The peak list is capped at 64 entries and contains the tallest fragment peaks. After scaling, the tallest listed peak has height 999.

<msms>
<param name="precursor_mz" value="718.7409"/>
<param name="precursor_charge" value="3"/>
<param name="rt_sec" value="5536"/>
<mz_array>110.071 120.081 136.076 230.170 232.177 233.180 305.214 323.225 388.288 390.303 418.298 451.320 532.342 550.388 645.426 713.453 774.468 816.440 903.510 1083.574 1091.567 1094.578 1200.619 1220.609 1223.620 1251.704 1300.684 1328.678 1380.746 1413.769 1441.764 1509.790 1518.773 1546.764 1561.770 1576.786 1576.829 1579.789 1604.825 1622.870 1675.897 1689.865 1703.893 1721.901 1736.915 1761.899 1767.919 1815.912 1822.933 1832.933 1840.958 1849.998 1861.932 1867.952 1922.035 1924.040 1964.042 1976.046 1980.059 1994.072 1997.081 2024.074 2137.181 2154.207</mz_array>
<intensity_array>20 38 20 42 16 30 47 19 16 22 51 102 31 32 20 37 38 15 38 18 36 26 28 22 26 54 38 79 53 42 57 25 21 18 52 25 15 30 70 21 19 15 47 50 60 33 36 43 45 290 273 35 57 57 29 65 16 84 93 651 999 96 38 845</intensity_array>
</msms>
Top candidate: unknown
Precursor neutral mass: 2153.201 Da

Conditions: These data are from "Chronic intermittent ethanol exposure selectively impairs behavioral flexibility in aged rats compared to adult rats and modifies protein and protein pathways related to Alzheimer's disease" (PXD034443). The specimen is from Rattus norvegicus. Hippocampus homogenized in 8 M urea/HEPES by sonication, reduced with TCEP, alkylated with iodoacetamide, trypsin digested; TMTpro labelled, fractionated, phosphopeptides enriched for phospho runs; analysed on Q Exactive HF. Recorded for this sample: material: hippocampus; time: aged (70 weeks old at start); tmt mix: ethanol gavage and water gavage rats; fraction: 12. The protease used was trypsin. Note that the instrument was Q Exactive HF.